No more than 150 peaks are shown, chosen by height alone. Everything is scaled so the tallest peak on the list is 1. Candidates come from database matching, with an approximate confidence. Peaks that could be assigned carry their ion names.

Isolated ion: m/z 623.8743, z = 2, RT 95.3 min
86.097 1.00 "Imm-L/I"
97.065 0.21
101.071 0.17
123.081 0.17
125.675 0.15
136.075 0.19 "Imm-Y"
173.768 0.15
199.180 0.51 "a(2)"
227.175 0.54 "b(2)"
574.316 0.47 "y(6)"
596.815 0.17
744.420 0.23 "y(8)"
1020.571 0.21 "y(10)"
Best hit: IIIYGLPTTAGK (0.90)
Modified residues: none
Molecular formula: C59H99N13O16
Error: +0.6 ppm
Intensity explained: 76%
Cleavages seen: 3 of 11
Source protein: RRM domain-containing protein (CHLRE_07g336350v5, A0A2K3DK89)
Location: 759-770
Precursor neutral mass: 1245.734 Da

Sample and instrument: The sample was obtained from Chlamydomonas reinhardtii. Recorded for this sample: material: soluble secretome of mating gametes; extract: SDS-PAGE gel slice, tryptic digest. Proteins were digested with trypsin. The instrument used was Orbitrap Fusion.